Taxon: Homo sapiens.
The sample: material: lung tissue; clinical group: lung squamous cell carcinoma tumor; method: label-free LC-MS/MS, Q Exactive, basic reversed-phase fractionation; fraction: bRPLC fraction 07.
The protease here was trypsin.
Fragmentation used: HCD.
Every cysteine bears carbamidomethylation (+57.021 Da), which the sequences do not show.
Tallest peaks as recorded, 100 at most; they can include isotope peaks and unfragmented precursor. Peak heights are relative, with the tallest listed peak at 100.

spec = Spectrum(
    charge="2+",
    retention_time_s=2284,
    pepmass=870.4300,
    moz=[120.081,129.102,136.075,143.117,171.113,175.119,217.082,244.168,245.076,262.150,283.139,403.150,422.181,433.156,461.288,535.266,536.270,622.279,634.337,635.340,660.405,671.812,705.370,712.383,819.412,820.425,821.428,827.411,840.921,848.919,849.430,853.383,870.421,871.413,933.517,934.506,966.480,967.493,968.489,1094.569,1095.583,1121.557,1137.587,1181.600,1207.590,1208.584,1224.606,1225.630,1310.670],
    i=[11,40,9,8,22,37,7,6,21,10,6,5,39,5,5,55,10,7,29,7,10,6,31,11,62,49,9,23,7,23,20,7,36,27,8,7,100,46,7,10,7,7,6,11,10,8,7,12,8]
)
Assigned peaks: y1 = 175.119, y2 = 262.150, y3 = 422.181, y4 = 535.266, y5 = 634.337, y6 = 705.370, y7 = 819.412, y8 = 966.480, y9 = 1094.569, y10 = 1181.600, a1 = 129.102, precursor++ = 870.421, int. AV-CO = 143.117, int. AV = 171.113, int. TD = 217.082, int. DE = 245.076, int. TDES = 433.156, imm(F) = 120.081, y4 isotope = 536.270, y5 isotope = 635.340
Assignment: [Carbamyl]-LGTDESKFNAVLCSR
Match confidence: 0.85
Not ruled out: something unlisted (0.15)
Monoisotopic mass: 1738.8308 Da
Error: +8.4 ppm
Bonds covered: 10 of 14
Source protein: Annexin A11 (ANXA11, P50995)
Protein positions: 372-386
Organism: Homo sapiens